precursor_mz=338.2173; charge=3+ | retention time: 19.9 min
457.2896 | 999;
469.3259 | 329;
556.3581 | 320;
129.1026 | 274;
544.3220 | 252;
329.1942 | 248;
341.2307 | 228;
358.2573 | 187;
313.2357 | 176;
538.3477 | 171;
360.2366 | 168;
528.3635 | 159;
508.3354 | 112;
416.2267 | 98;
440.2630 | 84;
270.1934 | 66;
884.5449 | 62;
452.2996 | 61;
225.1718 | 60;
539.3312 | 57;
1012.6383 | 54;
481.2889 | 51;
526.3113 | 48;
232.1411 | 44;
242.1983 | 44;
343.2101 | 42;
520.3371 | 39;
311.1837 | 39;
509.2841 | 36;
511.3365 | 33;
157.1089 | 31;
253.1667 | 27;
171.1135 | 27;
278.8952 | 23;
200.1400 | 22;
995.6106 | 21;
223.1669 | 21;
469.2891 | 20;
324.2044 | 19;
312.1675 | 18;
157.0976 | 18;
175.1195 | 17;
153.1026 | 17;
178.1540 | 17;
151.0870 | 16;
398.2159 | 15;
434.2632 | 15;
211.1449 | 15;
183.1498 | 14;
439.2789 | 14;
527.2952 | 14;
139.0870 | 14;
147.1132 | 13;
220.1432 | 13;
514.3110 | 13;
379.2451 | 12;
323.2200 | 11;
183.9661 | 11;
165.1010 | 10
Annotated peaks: 147.1132 y1 +K | 360.2366 y3 +GR | 457.2896 y4 +P | 544.3220 y5 +S | 270.1934 b2 +RL | 341.2307 b3 +A | 469.3259 b4 +K | 556.3581 b5 +S | 129.1026 y1-H2O | 343.2101 y3-NH3 | 439.2789 y4-H2O | 440.2630 y4-NH3 | 526.3113 y5-H2O | 527.2952 y5-NH3 | 253.1667 b2-NH3 | 323.2200 b3-H2O | 324.2044 b3-NH3 | 452.2996 b4-NH3 | 538.3477 b5-H2O | 539.3312 b5-NH3 | 242.1983 a2 | 313.2357 a3 | 528.3635 a5 | 1012.6383 p | 200.1400 int AK | 311.1837 int PGR | 398.2159 int SPGR
Interpretation: RLAKSPGRK (0.99)
Calculated monoisotopic mass: 1011.6301 Da | Mass error: -0.1 ppm | Backbone bonds with an ion: 6 of 8 | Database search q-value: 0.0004 | Protein: Suppressor of SWI4 1 homolog (PPAN, Q9NQ55) | Protein positions: 410-418 | Precursor neutral mass: 1011.630 Da

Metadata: This sample is of Homo sapiens origin. Digestion: none; peptides measured without protease treatment. Acquired on Q Exactive HF.